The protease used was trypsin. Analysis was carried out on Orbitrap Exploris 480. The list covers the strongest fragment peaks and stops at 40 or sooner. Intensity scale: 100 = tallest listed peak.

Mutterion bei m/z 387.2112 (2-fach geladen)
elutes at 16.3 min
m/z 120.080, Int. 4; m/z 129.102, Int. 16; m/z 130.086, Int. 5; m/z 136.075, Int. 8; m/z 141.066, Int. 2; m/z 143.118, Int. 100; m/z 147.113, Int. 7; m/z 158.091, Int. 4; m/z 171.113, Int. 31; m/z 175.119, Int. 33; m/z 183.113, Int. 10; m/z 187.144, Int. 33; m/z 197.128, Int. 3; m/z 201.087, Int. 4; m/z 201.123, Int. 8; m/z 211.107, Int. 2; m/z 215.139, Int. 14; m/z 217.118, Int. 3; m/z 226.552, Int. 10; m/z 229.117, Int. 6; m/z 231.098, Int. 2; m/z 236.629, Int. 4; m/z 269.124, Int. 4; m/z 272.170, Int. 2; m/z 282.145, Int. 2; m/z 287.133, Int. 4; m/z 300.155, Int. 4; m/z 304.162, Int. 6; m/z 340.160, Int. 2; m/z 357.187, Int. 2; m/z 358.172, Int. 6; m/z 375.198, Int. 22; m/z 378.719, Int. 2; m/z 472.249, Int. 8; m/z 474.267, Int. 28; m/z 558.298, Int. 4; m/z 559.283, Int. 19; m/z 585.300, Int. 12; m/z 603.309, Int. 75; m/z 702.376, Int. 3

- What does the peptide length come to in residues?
  A total of 7 residues.

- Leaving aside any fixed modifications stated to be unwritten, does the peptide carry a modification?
  Negative.

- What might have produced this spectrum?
  AVEVAER, probability 0.99

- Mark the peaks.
  143.118 is a2 | 158.091 is y1-17 | 171.113 is b2 | 175.119 is y1 | 201.087 is AE internal | 201.123 is VE-28 internal | 211.107 is VE-18 internal | 229.117 is VE internal | 282.145 is b3-18 | 287.133 is y2-17 | 300.155 is b3 | 304.162 is y2 | 357.187 is y3-18 | 358.172 is y3-17 | 375.198 is y3 | 474.267 is y4 | 585.300 is y5-18 | 603.309 is y5 | 702.376 is y6